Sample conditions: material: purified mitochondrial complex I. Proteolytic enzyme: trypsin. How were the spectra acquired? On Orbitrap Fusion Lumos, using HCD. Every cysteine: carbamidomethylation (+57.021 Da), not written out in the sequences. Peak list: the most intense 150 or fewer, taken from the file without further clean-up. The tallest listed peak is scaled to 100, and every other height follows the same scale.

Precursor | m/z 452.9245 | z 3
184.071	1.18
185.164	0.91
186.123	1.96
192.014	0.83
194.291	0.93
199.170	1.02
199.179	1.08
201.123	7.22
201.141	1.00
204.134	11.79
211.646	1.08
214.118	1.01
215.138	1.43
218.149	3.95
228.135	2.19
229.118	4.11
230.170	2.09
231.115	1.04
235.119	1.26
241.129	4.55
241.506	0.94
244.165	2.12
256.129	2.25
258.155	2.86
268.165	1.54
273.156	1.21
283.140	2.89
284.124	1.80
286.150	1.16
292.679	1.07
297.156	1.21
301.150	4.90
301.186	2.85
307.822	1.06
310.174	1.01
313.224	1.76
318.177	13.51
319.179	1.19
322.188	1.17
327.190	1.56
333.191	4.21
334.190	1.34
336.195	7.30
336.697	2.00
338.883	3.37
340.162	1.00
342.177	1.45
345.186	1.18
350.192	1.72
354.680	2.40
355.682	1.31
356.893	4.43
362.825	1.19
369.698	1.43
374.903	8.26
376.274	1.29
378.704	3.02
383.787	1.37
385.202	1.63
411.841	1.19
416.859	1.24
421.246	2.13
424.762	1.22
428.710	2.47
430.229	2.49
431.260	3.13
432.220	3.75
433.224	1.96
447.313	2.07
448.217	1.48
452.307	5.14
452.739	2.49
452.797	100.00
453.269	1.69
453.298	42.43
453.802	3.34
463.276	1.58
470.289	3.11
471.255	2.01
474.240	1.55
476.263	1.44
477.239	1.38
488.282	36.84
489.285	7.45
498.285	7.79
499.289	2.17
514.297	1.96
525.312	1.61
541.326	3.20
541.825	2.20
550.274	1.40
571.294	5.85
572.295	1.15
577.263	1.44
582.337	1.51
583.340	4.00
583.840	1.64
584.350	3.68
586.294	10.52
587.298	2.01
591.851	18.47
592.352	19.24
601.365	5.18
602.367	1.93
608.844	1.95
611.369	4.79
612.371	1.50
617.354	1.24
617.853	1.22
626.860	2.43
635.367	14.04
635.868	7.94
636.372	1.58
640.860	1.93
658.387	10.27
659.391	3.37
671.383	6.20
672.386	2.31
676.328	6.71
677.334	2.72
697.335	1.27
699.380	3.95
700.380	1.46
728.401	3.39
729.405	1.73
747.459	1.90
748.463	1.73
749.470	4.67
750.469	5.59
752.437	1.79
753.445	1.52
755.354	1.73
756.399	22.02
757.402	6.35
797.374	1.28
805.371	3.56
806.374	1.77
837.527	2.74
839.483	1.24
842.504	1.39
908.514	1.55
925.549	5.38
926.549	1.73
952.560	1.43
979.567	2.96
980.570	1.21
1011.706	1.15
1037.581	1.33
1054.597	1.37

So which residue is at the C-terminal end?
Lysine, K.

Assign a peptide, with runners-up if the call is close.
{"SSTRPGLGLGLNGK": "secure, 99%"}

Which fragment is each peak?
| m/z | ion |
|---|---|
| 488.282 | y5+ |
| 756.399 | b8+ |
| 592.352 | y12++ M+1 |
| 591.851 | y12++ |
| 635.367 | y13++ |
| 318.177 | y3+ |
| 204.134 | y2+ |
| 586.294 | b6+ |
| 658.387 | y7+ |
| 635.868 | y13++ M+1 |
| 489.285 | y5+ M+1 |
| 757.402 | b8+ M+1 |
| 671.383 | a7+ |
| 925.549 | y10+ |
| 601.365 | y6+ |
| 301.150 | y3-NH3+ |
| 583.340 | y12-NH3++ |
| 699.380 | b7+ |
| 432.220 | b4+ |
| 728.401 | a8+ |
| 659.391 | y7+ M+1 |
| 541.326 | y11++ |
| 431.260 | y4+ |
| 378.704 | b8++ |
| 258.155 | internal TR |
| 301.186 | y6++ |
| 672.386 | a7+ M+1 |
| 541.825 | y11++ M+1 |
| 228.135 | internal LN |
| 471.255 | y5-NH3+ |
| 587.298 | b6+ M+1 |
| 186.123 | y2-H2O+ |
| 433.224 | b4+ M+1 |
| 602.367 | y6+ M+1 |
| 729.405 | a8+ M+1 |
| 926.549 | y10+ M+1 |
| 350.192 | b7++ |
| 583.840 | y12-NH3++ M+1 |
| 636.372 | y13++ M+2 |
| 463.276 | y10++ |
| 908.514 | y10-NH3+ |
| 268.165 | internal PGL |
| 700.380 | b7+ M+1 |
| 342.177 | internal GLNG |
| 369.698 | b8-H2O++ |
| 319.179 | y3+ M+1 |
| 345.186 | internal STR |
Probable second peptide in the scan: RPMIIVGSGVTEHPDAK (4+), giving y2+ 218.149, b3+ 385.202, y4+ 430.229, b4+ 498.285, b5+ 611.369, y7+ 797.374